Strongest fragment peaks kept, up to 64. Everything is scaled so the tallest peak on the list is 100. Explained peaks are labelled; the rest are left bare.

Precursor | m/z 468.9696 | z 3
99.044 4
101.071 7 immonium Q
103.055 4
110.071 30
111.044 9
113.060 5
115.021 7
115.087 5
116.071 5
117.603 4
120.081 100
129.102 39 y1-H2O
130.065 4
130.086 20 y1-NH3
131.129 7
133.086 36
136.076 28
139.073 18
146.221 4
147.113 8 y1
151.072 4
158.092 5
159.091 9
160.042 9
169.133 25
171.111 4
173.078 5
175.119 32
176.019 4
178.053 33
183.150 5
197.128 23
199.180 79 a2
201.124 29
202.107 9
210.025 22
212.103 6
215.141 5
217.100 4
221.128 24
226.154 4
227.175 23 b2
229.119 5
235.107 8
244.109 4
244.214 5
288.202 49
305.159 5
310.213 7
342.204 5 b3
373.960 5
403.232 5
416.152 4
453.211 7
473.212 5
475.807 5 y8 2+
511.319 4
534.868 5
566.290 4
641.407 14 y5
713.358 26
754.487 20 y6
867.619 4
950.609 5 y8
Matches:
1) LLDLPVILRPQK: very strong, 99%
Chemical formula: C66H117N17O16 | Mass error: +0.4 ppm | Cleavages seen: 6 of 11 | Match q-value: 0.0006 | Source protein: Trafficking protein particle complex subunit 9 (trappc9, Q6PA97) | Residues: 545-556

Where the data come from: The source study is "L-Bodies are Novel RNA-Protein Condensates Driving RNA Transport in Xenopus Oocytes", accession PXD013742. The sample comes from Xenopus laevis. The study isolates L-bodies, RNA-protein condensates involved in RNA localization in Xenopus oocytes, and characterizes their proteome. Cross-linked stage II oocyte lysate was separated by size-exclusion chromatography, and void-volume fraction pools were immunoprecipitated with antibodies against an hnRNP protein or Staufen, or with control IgG, for LC-MS/MS. Conditions of this sample: material: oocyte lysate, cross-linked, size-exclusion void-volume fractions; time: stage II oocyte. Cleavage enzyme: trypsin. These spectra were measured on Q Exactive.